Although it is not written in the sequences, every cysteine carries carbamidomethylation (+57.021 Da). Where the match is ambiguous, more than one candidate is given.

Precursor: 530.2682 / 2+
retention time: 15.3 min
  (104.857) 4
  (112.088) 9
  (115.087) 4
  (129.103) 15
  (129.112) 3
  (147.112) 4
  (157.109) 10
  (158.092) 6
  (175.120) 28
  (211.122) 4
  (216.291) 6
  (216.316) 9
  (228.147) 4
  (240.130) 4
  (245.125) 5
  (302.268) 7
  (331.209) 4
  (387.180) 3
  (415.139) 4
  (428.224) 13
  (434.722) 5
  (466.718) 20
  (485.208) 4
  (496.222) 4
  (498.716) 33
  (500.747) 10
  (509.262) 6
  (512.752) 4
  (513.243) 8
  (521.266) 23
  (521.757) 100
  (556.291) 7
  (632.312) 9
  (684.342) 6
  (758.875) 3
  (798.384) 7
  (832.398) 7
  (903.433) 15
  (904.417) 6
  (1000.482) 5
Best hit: RAAEQQNSR (confidence 99%)
Formula: C40H70N18O16; Calculated monoisotopic mass: 1058.5217 Da; Precursor error: +0.1 ppm; Share of listed intensity explained: 60%; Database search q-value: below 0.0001; Protein: Uncharacterized protein (Esi_0144_0067, D7FKJ3); Position in protein: 208-216; Stretches of unproven order: A3-E4
Peaks accounted for:
ion	m/z
precursor-NH3^2+	521.76
y1	175.12
precursor-H2O^2+	521.27
y8	903.43
b4	428.22
y1-H2O	157.11
R-NH3 immonium	112.09
y5	632.31
y7	832.40
b5	556.29
b7	798.38
b6	684.34
y1-NH3	158.09
y2-NH3	245.13
b2-NH3	211.12
b2	228.15
a1	129.11

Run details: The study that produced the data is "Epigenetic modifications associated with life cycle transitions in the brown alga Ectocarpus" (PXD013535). The sample was sourced from Ectocarpus siliculosus. Sample details: strain: Ec32; material: histones from isolated nuclei; extract: acid-extracted histones, SDS-PAGE gel band, protease digest. Protein digestion was performed with trypsin. Spectra were recorded on Q Exactive HF-X using HCD fragmentation.